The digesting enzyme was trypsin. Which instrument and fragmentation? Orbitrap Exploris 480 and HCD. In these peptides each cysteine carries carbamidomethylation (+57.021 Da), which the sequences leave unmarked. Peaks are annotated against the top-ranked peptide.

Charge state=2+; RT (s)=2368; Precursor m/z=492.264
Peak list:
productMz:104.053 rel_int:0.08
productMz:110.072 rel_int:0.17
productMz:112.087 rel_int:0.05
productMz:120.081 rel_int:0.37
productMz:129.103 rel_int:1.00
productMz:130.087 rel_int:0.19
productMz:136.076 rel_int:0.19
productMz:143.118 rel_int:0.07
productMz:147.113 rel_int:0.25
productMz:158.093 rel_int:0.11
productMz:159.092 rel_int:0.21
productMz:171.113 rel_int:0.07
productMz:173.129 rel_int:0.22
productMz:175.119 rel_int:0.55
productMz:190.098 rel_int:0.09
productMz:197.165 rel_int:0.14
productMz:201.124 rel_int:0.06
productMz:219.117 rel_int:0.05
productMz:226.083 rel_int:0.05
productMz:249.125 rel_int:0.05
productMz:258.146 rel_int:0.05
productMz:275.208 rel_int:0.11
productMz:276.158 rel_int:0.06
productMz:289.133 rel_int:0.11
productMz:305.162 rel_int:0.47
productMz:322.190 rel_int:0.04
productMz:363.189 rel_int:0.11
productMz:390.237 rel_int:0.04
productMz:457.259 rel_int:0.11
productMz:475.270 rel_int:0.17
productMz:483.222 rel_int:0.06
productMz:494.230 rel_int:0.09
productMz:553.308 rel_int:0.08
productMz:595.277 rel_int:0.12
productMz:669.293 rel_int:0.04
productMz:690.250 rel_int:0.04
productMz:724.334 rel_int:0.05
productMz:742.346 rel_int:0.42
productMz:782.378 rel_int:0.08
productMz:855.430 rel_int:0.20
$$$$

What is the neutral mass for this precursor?
982.513 Da. Working: subtract the proton mass 1.00728 from the m/z, then multiply by 2.

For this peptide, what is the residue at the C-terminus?
Lysine [K].

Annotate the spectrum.
147.113 → y1+ +K
276.158 → y2+ +E
363.189 → y3+ +S
494.230 → y4+ +M
595.277 → y5+ +T
742.346 → y6+ +F
855.430 → y7+ +I
129.103 → y1-H2O+
130.087 → y1-NH3+
258.146 → y2-H2O+
289.133 → y5-H2O++
724.334 → y6-H2O+
104.053 → M immonium
120.081 → F immonium

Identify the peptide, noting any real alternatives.
KIFTMSEK
Match confidence: 0.99

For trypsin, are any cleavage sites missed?
Yes, 1: after K1.